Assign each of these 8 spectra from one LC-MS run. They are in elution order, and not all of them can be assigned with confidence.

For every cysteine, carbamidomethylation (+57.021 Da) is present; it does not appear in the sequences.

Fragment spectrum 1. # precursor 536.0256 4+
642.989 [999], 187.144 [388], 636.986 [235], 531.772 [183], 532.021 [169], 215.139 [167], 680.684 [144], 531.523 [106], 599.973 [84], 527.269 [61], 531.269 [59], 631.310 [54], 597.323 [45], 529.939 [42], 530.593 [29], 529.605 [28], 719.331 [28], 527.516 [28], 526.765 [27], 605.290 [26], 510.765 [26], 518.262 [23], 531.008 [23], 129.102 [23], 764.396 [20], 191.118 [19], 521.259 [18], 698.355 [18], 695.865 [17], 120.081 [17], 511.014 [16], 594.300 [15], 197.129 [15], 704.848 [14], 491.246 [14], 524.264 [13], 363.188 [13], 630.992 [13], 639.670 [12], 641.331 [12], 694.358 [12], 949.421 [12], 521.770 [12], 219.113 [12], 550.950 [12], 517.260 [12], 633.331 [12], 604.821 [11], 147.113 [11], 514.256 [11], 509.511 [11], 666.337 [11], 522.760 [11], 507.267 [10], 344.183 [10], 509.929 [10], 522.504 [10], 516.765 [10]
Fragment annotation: 147.11 is y1; 363.19 is y3; 491.25 is y4; 605.29 is y5; 719.33 is y6; 949.42 is y8; 695.87 is y12++; 764.40 is y13++; 509.93 is y13+++; 599.97 is y16+++; 642.99 is y17+++; 680.68 is y18+++; 510.77 is y18++++; 215.14 is b2; 344.18 is b3; 550.95 is b15+++; 129.10 is y1-H2O; 197.13 is b2-H2O; 187.14 is a2; 531.52 is p-H2O++++; 531.77 is p-NH3++++; 511.01 is y18++++ isotope; 532.02 is p-NH3++++ isotope
Peptide candidates:
#1 TLEGNVHLKSLTENNQTDK 99%
Intensity explained: 72%
Order taken from the database: G4-V6, L8-L11, T12-E13, T17-D18

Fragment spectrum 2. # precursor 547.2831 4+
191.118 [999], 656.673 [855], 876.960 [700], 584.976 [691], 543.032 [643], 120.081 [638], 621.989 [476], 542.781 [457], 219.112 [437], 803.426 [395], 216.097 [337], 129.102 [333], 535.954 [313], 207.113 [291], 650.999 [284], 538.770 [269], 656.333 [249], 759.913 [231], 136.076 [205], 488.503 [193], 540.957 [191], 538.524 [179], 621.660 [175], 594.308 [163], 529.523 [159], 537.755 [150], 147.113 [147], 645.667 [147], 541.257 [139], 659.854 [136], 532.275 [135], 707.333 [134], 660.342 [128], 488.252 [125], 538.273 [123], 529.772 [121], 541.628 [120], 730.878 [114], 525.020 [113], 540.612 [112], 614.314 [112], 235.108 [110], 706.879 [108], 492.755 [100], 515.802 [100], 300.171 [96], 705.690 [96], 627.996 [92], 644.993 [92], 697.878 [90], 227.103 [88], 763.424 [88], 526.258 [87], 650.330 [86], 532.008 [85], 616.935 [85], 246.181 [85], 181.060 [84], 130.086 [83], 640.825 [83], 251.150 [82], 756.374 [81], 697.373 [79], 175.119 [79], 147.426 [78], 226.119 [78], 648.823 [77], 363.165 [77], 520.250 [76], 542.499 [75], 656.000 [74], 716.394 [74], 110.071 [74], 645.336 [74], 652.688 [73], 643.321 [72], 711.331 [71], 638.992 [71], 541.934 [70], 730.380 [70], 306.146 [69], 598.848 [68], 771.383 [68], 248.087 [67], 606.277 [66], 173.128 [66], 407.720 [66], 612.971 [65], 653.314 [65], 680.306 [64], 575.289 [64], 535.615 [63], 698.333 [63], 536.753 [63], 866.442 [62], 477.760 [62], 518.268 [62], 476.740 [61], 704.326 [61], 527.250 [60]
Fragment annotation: 147.11 is y1; 477.76 is y8++; 659.85 is y11++; 716.39 is y12++; 759.91 is y13++; 803.43 is y14++; 535.95 is y14+++; 656.67 is y17+++; 492.76 is y17++++; 705.69 is y18+++; 529.52 is y18++++; 219.11 is b2; 306.15 is b3; 876.96 is b15++; 584.98 is b15+++; 129.10 is y1-H2O; 130.09 is y1-NH3; 191.12 is a2; 542.78 is p-H2O++++; 543.03 is p-NH3++++; 207.11 is internal FS-CO; 216.10 is internal SQ; 235.11 is internal FS; 363.17 is internal FSQ; 110.07 is imm(H); 120.08 is imm(F); 529.77 is y18++++ isotope
Peptide candidates:
#1 AFSQFSSLQVHQRVHTGEK 99%
Intensity explained: 52%
Order taken from the database: Q4-F5, Q9-H11, Q12-H15, T16-E18

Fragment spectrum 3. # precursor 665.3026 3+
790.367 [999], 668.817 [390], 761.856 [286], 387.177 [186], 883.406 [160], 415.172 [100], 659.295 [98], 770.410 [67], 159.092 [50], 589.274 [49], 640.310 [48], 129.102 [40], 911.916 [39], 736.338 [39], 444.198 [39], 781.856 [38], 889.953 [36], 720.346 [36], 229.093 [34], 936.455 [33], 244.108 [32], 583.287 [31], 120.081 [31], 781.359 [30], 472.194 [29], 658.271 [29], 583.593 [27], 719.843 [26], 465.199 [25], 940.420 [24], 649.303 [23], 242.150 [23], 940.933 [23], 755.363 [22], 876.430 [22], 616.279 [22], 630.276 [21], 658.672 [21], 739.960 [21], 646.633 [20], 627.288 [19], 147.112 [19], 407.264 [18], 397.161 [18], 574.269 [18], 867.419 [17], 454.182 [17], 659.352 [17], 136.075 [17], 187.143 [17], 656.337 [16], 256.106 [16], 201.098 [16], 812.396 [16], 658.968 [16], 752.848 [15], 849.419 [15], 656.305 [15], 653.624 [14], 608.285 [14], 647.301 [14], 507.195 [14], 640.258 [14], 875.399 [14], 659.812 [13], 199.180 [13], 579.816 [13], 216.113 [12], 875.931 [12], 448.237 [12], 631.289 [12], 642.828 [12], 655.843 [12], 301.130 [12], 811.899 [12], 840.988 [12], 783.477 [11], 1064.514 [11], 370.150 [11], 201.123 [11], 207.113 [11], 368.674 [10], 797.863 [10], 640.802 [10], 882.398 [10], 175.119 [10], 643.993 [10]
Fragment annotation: 147.11 is y1; 649.30 is y5; 736.34 is y6; 368.67 is y6++; 849.42 is y7; 936.46 is y8; 1064.51 is y9; 583.29 is y10++; 640.31 is y11++; 668.82 is y12++; 761.86 is y13++; 790.37 is y14++; 883.41 is y15++; 911.92 is y16++; 940.42 is y17++; 627.29 is y17+++; 229.09 is b4; 415.17 is b5; 472.19 is b6; 658.27 is b7; 129.10 is y1-H2O; 574.27 is y4-H2O; 659.81 is y12-H2O++; 752.85 is y13-H2O++; 781.36 is y14-H2O++; 781.86 is y14-NH3++; 397.16 is b5-H2O; 454.18 is b6-H2O; 640.26 is b7-H2O; 201.10 is a4; 387.18 is a5; 444.20 is a6; 630.28 is a7; 659.30 is p-H2O+++; 201.12 is internal SL; 216.11 is internal GW-CO; 244.11 is internal GW; 301.13 is internal GGW; 159.09 is imm(W)
Peptide candidates:
#1 GGGGWGWGNTQSLSGECRK 99%
Intensity explained: 77%
Order taken from the database: G15-R18

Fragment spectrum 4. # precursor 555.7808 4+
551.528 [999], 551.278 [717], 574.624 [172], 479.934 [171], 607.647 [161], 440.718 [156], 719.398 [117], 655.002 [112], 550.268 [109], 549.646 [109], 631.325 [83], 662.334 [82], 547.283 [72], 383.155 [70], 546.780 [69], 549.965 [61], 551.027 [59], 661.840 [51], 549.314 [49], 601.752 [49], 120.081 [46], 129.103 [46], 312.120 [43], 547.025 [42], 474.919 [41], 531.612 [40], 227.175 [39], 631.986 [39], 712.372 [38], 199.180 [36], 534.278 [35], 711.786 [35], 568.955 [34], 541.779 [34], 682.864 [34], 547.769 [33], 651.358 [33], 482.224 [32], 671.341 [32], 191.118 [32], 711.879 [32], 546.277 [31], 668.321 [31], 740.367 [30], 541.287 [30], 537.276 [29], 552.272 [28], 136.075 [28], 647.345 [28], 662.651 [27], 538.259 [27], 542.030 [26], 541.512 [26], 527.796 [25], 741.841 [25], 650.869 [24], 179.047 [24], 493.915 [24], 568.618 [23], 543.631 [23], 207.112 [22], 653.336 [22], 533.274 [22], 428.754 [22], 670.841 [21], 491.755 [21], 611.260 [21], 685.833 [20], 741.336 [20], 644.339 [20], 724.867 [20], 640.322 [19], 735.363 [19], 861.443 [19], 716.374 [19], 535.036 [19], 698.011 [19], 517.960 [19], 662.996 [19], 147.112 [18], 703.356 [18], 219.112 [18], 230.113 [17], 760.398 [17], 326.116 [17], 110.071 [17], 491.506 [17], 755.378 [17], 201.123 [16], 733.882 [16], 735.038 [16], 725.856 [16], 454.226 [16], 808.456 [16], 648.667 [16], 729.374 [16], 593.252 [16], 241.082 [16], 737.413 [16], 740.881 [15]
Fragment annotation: 219.11 is y5+++; 440.72 is y7++; 740.37 is y12++; 493.92 is y12+++; 531.61 is y13+++; 861.44 is y14++; 574.62 is y14+++; 607.65 is y15+++; 631.33 is y16+++; 655.00 is y17+++; 491.51 is y17++++; 698.01 is y18+++; 670.84 is b12++; 241.08 is b2-NH3; 312.12 is b3-NH3; 383.16 is b4-NH3; 482.22 is b5-NH3; 611.26 is b6-NH3; 661.84 is b12-H2O++; 662.33 is b12-NH3++; 230.11 is a2; 551.28 is p-H2O++++; 551.53 is p-NH3++++; 201.12 is internal LS; 110.07 is imm(H); 491.76 is y17++++ isotope; 671.34 is b12++ isotope
Peptide candidates:
#1 QEAAVELSQLRDPQHDLDR 98%
Intensity explained: 55%
Order taken from the database: S8-D12, P13-Q14, H15-R19

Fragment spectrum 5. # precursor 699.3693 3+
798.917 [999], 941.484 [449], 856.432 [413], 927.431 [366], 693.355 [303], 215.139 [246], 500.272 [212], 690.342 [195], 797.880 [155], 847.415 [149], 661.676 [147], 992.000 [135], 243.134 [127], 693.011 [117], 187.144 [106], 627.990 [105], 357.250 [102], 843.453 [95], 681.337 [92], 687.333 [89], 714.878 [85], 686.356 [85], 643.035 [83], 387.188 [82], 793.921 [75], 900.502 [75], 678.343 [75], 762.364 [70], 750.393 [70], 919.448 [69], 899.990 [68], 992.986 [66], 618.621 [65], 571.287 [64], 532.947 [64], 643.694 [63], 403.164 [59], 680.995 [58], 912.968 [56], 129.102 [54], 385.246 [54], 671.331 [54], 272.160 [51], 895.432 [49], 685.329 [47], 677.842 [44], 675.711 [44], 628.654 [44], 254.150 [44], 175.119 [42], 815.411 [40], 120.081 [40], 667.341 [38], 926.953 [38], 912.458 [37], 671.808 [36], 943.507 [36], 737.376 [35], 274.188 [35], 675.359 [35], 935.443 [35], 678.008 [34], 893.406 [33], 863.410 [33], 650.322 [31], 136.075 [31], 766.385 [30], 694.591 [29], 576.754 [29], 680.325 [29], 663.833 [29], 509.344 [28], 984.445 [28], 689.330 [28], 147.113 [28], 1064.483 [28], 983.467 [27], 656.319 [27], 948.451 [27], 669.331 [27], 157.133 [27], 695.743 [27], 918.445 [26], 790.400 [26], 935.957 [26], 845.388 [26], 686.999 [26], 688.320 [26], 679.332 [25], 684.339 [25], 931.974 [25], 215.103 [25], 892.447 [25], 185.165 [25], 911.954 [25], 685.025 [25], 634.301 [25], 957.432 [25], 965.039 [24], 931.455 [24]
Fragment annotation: 175.12 is y1; 274.19 is y2; 686.36 is y11++; 714.88 is y12++; 750.39 is y13++; 798.92 is y14++; 856.43 is y15++; 912.97 is y16++; 941.48 is y17++; 627.99 is y17+++; 992.00 is y18++; 661.68 is y18+++; 215.14 is b2; 272.16 is b3; 385.25 is b4; 500.27 is b5; 684.34 is b13++; 911.95 is b17++; 677.84 is y11-NH3++; 790.40 is y14-NH3++; 847.42 is y15-H2O++; 254.15 is b3-H2O; 187.14 is a2; 357.25 is a4; 693.36 is p-H2O+++; 387.19 is internal TGLD; 120.08 is imm(F); 912.46 is b17++ isotope
Peptide candidates:
#1 ITGLDPAGPFFHNTPKEVR 99%
Intensity explained: 53%
Order taken from the database: P9-N13, T14-E17

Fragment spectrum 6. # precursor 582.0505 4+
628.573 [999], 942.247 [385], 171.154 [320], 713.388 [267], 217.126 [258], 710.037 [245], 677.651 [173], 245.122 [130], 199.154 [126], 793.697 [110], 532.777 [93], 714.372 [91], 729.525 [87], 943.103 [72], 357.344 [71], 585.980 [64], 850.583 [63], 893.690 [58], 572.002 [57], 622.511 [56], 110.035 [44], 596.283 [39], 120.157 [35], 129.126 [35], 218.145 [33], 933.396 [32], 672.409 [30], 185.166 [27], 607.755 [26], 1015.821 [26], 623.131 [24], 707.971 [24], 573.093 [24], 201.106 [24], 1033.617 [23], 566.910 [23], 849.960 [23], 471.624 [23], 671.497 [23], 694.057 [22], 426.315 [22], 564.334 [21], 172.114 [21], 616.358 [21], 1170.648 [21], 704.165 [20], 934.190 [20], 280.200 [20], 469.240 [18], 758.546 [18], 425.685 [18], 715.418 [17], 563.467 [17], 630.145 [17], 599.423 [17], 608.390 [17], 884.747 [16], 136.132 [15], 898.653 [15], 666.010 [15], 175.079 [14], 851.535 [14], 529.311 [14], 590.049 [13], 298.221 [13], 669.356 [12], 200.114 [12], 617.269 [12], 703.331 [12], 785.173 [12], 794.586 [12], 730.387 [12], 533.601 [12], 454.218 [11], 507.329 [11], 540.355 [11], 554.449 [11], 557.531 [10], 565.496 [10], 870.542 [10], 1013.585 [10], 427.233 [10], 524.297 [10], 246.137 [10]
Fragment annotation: 713.39 is y5
Peptide candidates:
#1 VVPFPSIKNESNYHPFFFR 60%

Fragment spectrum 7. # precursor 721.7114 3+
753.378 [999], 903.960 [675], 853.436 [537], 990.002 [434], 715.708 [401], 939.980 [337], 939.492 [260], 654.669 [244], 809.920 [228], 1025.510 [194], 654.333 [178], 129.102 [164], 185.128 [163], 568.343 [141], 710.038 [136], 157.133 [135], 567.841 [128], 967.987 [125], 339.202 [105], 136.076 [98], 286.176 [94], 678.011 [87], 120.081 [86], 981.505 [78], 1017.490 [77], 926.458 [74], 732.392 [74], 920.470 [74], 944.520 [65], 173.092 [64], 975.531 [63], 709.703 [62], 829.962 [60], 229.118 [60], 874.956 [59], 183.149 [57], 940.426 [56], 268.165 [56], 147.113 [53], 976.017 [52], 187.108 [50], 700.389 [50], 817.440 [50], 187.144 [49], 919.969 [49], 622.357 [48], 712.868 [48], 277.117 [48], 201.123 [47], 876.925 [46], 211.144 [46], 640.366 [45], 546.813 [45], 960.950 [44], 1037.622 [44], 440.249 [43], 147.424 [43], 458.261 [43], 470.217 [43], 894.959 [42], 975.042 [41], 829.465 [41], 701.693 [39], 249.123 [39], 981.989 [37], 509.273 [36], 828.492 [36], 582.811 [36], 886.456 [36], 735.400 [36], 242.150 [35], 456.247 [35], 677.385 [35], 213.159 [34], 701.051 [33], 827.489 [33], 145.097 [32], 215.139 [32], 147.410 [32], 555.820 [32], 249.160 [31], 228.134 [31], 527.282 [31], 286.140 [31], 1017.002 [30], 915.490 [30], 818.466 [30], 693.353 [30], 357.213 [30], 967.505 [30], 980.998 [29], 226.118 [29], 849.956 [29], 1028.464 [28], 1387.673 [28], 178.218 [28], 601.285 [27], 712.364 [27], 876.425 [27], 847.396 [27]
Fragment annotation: 753.38 is y12++; 809.92 is y13++; 853.44 is y14++; 903.96 is y15++; 990.00 is y17++; 185.13 is b2; 286.18 is b3; 357.21 is b4; 458.26 is b5; 894.96 is y15-H2O++; 981.00 is y17-H2O++; 1017.00 is y18-NH3++; 268.17 is b3-H2O; 339.20 is b4-H2O; 440.25 is b5-H2O; 527.28 is b6-H2O; 640.37 is b7-H2O; 157.13 is a2; 715.71 is p-H2O+++; 145.10 is internal AT-CO; 173.09 is internal AT; 183.15 is internal LP-CO; 201.12 is internal SL; 211.14 is internal LP; 120.08 is imm(F)
Peptide candidates:
#1 LATATSLPEDTVRVWFSNR 90%
Intensity explained: 48%
Order taken from the database: L1-A2, P8-R19

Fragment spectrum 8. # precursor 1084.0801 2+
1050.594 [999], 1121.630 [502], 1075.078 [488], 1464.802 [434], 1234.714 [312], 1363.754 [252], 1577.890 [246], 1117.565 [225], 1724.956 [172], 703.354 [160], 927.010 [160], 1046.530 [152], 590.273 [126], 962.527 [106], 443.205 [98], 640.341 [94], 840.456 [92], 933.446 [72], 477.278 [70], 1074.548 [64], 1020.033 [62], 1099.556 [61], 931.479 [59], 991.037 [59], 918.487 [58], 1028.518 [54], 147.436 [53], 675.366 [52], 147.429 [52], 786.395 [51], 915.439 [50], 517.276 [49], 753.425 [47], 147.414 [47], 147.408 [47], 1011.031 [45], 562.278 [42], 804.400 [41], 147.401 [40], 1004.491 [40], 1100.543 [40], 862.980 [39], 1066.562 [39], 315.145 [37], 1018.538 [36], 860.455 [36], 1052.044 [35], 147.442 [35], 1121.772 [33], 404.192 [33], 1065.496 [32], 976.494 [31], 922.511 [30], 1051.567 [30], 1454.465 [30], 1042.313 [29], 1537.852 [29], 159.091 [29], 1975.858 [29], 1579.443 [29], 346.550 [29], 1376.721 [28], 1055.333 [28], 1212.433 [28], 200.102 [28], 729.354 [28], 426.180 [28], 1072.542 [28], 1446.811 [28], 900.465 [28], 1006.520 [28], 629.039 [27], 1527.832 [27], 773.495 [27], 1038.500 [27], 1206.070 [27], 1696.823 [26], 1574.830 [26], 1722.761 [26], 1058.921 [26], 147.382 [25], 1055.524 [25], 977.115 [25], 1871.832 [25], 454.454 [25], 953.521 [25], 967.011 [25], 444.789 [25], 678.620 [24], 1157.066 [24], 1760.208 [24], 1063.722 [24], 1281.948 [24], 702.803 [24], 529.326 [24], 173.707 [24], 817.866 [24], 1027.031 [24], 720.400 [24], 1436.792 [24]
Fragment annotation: 477.28 is y4; 640.34 is y5; 753.43 is y6; 840.46 is y7; 1050.59 is y9; 1121.63 is y10; 1234.71 is y11; 1363.75 is y12; 1464.80 is y13; 1577.89 is y14; 1724.96 is y15; 862.98 is y15++; 927.01 is y16++; 962.53 is y17++; 991.04 is y18++; 315.15 is b3; 443.21 is b4; 590.27 is b5; 703.35 is b6; 804.40 is b7; 933.45 is b8; 1046.53 is b9; 1117.57 is b10; 1527.83 is b14; 1011.03 is b18++; 953.52 is y17-H2O++; 426.18 is b4-NH3; 786.40 is b7-H2O; 915.44 is b8-H2O; 1028.52 is b9-H2O; 1099.56 is b10-H2O; 1100.54 is b10-NH3; 562.28 is a5; 1018.54 is a9; 1075.08 is p-H2O++; 200.10 is internal AQ; 404.19 is internal GAQF; 159.09 is imm(W)
Peptide candidates:
#1 WGAQFLTELAPLSIYSSRK 99%
Intensity explained: 73%
Order taken from the database: P11-L12, S16-R18

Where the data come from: Recorded for this sample: run type: standard. The technique used to fragment the peptides was HCD. The sample consists of synthetic peptides.